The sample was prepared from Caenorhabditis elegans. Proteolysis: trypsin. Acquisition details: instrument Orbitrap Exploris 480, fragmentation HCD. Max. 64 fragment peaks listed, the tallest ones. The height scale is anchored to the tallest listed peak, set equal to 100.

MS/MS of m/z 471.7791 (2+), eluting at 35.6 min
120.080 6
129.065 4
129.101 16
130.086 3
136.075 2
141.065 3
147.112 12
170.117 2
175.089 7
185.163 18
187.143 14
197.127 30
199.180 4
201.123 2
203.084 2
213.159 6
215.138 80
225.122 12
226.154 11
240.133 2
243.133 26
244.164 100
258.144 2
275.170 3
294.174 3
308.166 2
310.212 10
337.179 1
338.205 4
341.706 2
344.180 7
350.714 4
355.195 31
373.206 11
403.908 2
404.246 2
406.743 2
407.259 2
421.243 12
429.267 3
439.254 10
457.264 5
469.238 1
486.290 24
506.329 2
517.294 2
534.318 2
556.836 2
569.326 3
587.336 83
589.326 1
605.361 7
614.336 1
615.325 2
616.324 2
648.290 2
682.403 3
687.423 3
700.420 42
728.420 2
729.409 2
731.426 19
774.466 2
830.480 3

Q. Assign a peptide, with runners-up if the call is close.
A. ELITLEPK
Posterior probability: 0.99

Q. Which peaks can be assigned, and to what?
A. 129.101 [y1-H2O], 130.086 [y1-NH3], 147.112 [y1], 215.138 [a2], 225.122 [b2-H2O], 226.154 [y2-H2O], 243.133 [b2], 244.164 [y2], 294.174 [y5(2+)], 338.205 [b3-H2O], 341.706 [y6-H2O(2+)], 344.180 [TLE internal], 350.714 [y6(2+)], 355.195 [y3-H2O], 373.206 [y3], 407.259 [y7(2+)], 429.267 [a4], 439.254 [b4-H2O], 457.264 [b4], 486.290 [y4], 569.326 [y5-H2O], 587.336 [y5], 682.403 [y6-H2O], 700.420 [y6]

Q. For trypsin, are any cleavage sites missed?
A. The peptide contains none.

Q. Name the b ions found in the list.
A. b2 and b4.